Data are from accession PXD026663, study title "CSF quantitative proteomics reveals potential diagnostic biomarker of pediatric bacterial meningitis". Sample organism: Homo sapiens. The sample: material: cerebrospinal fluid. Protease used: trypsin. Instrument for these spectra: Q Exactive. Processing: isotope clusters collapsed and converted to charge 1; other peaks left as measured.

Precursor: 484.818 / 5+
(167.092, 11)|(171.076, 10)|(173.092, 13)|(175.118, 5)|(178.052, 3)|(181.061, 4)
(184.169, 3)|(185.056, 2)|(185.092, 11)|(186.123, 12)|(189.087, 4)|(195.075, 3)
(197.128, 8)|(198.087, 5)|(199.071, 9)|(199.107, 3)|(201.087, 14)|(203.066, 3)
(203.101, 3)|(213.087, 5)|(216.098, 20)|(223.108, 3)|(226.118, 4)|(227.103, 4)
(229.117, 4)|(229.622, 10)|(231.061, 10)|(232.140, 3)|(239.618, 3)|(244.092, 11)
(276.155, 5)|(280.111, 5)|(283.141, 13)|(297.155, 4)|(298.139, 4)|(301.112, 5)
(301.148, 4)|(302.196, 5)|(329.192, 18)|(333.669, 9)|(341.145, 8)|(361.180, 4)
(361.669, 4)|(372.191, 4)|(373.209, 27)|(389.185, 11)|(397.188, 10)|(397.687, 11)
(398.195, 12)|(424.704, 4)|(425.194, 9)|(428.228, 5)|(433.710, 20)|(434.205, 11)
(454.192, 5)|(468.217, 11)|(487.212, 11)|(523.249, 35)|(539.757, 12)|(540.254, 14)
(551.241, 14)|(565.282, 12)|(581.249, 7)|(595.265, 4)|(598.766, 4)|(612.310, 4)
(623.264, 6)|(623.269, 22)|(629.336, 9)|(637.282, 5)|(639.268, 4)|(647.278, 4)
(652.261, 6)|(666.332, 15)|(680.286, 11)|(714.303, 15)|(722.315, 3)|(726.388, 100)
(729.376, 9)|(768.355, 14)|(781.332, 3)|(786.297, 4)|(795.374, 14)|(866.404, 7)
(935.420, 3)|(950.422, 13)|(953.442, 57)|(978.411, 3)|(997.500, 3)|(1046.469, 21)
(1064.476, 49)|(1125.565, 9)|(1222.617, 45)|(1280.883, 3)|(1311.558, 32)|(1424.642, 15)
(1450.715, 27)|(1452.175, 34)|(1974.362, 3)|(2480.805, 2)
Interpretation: GKDSYETSQLDDQSAETHSH(cam)K
Estimated confidence: leaning
Competing matches: GKDSYETSQLDDQSAETH(cam)SHK - doubtful
Fragment annotation, taking the likeliest candidate:
| m/z | ion |
|---|---|
| 186.123 | b_2 |
| 283.141 | y_4++ |
| 301.148 | b_3 |
| 333.669 | y_5++ |
| 389.185 | y_6-H2O++ |
| 398.195 | y_6++ |
| 424.704 | y_7-H2O++ |
| 425.194 | y_7-NH3++ |
| 428.228 | y_3 |
| 433.710 | y_7++ |
| 468.217 | y_8-H2O++ |
| 523.249 | a_5 |
| 551.241 | b_5 |
| 565.282 | y_4 |
| 598.766 | y_10++ |
| 647.278 | y_11-H2O++ |
| 666.332 | y_5 |
| 680.286 | b_6 |
| 781.332 | b_7 |
| 795.374 | y_6 |
| 866.404 | y_7 |
| 935.420 | y_16++ |
| 953.442 | y_8 |
| 978.411 | b_9-H2O |
| 1064.476 | y_9-NH3 |
| 1311.558 | y_11 |
| 1424.642 | y_12 |